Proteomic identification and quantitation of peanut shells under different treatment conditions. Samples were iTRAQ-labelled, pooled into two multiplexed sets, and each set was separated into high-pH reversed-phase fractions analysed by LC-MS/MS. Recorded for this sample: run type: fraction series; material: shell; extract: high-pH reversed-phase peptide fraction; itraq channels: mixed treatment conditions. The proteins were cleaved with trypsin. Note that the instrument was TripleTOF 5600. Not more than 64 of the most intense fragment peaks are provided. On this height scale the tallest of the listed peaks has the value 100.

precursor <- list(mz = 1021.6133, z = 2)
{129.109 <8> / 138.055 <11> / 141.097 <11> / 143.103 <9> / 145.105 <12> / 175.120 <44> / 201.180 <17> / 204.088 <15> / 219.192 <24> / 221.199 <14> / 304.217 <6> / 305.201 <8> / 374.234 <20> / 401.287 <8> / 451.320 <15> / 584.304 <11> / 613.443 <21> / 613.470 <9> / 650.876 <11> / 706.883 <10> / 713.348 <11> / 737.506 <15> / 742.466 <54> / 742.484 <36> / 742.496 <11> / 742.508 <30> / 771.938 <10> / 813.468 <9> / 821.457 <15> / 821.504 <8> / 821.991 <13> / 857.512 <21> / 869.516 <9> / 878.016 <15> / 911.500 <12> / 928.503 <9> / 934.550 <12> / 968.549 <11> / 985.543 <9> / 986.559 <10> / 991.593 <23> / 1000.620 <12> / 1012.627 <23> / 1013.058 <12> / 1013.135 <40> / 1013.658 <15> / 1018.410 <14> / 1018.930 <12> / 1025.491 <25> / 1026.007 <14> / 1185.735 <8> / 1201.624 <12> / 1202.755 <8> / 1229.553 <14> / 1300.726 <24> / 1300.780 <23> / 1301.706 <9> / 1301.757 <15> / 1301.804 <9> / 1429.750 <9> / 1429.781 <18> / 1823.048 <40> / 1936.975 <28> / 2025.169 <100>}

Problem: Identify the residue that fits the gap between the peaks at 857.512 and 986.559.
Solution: The two peaks differ by 129.047; this matches glutamate (E), residue mass 129.043.

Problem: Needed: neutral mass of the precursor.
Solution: 2041.212 Da, found by subtracting 1.00728 from the m/z and multiplying the difference by 2.

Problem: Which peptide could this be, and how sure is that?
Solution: (itraq8)-K(itraq8)YREDELVILR
Confidence in the match: 0.99
Lower-ranked matches: n/a

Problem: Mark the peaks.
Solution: 175.120 -> y1+ | 401.287 -> y3+ | 613.443 -> y5+ | 650.876 -> b5++ | 706.883 -> b6-NH3++ | 737.506 -> b1+ | 742.484 -> y6+ | 771.938 -> b7++ | 857.512 -> y7+ | 869.516 -> b9-NH3++ | 878.016 -> b9++ | 934.550 -> b10++ | 968.549 -> y8-H2O+ | 986.559 -> y8+ | 1012.627 -> parent-H2O++ | 1013.135 -> parent-H2O++ iso1 | 1185.735 -> b4+ | 1300.726 -> b5+ | 1429.781 -> b6+

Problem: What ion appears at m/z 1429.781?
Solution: Peak m/z 1429.781 -> b6+: the first 6 residues (KYREDE), charge 1+.

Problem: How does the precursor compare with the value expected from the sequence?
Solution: Theory gives m/z 1021.6145; the error is then -1.2 ppm.

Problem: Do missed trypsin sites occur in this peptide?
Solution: It contains 2, located after K1 and R3.

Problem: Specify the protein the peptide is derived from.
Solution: Lipoxygenase (Ahy_B09g095845, A0A444XH89), residues 188 to 198 (not unique: other genes encoding it, 1).